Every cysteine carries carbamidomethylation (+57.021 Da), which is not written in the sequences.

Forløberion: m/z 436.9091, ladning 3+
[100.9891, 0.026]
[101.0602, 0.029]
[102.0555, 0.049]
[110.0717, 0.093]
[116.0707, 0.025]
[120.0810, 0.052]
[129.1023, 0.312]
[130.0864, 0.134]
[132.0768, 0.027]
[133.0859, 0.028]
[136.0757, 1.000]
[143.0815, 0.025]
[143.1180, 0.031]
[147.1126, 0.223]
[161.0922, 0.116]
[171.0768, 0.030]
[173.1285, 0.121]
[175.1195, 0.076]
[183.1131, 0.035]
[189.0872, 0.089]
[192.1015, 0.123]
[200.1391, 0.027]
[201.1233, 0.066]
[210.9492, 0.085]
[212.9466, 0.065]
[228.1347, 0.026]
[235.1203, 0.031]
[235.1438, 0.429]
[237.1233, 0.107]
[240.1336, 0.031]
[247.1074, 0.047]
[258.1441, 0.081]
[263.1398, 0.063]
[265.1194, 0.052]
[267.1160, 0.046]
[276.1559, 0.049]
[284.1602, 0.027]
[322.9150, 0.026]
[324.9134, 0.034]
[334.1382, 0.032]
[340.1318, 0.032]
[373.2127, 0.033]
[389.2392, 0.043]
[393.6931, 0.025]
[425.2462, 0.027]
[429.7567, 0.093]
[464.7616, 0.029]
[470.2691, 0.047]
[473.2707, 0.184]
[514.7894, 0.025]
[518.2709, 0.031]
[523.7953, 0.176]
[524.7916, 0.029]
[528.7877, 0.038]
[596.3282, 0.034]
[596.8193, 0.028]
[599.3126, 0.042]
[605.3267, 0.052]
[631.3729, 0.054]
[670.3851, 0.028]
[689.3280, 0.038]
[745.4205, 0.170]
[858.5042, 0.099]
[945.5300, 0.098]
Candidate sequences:
* VYTSLNNKLEK (near certain)
Modifications: none
Chemical formula: C58H97N15O19
Precursor error: -2.3 ppm
Intensity explained: 78%
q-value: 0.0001
Order not fixed by the main ion series: N7-K8
Peaks accounted for:
102.0555	imm. E
129.1023	y1-H2O
130.0864	y1-NH3
136.0757	imm. Y
147.1126	y1
161.0922	int(TS-CO)
171.0768	int(TS-H2O)
173.1285	int(SL-CO)
183.1131	int(SL-H2O)
189.0872	int(TS)
200.1391	int(LN-CO)
201.1233	int(SL)
228.1347	int(LN)
235.1438	a2
237.1233	int(YT-CO)
247.1074	int(YT-H2O)
258.1441	y2-H2O
263.1398	b2
265.1194	int(YT)
276.1559	y2
373.2127	y6^2
389.2392	y3
429.7567	y7^2
464.7616	y8-NH3^2
470.2691	int(LNNK)
473.2707	y8^2
514.7894	y9-H2O^2
523.7953	y9^2
596.3282	y10-H2O^2
596.8193	y10-NH3^2
605.3267	y10^2
631.3729	y5
745.4205	y6
858.5042	y7
945.5300	y8

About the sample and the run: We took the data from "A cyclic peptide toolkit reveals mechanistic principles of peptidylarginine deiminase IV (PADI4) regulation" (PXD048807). Sample species: Mus musculus. Sample conditions: strain: E14 mouse embryonic stem cells; material: cell lysate; genotype: stable expression of human PADI4; extract: cyclic peptide pull-down. Digestion was done with trypsin. Acquisition details: instrument Q Exactive, fragmentation HCD.